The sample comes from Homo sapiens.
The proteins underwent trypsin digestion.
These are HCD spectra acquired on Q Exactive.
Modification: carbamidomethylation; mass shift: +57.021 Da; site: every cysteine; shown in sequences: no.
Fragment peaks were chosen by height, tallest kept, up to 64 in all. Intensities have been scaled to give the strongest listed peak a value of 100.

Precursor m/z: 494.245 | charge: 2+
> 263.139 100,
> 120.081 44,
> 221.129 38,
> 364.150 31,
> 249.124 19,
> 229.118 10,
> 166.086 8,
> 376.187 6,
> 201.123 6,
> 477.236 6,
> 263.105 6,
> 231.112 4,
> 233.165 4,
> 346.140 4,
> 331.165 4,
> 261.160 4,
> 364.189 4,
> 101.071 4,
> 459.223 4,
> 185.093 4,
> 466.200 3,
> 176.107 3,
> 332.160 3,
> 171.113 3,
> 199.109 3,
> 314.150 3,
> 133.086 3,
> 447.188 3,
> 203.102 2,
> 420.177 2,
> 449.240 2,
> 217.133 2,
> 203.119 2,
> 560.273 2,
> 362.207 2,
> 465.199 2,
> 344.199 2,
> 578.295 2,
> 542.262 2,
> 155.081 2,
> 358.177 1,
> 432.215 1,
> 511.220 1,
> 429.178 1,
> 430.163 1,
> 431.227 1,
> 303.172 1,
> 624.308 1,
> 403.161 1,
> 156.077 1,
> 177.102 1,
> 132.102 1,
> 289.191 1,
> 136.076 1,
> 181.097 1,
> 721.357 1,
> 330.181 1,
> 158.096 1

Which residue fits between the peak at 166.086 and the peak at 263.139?
Delta = 97.053; match: proline (P) (residue mass 97.053).

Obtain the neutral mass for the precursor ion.
Using (m/z − 1.00728) × 2, the mass is 986.475 Da.

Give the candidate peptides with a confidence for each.
TFDLFTPF [99%]

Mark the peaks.
120.081 Imm-F, 166.086 y1, 171.113 int. TP-CO, 181.097 int. TP-H2O, 199.109 int. TP, 201.123 int. DL-CO, 221.129 a2, 229.118 int. DL, 231.112 b2-H2O, 233.165 int. LF-CO, 249.124 b2, 261.160 int. LF, 263.105 int. FD, 263.139 y2, 344.199 int. LFT-H2O, 346.140 b3-H2O, 362.207 int. LFT, 364.150 b3, 364.189 y3, 376.187 int. FDL, 449.240 a4, 459.223 b4-H2O, 477.236 b4, 624.308 b5, 721.357 y6-H2O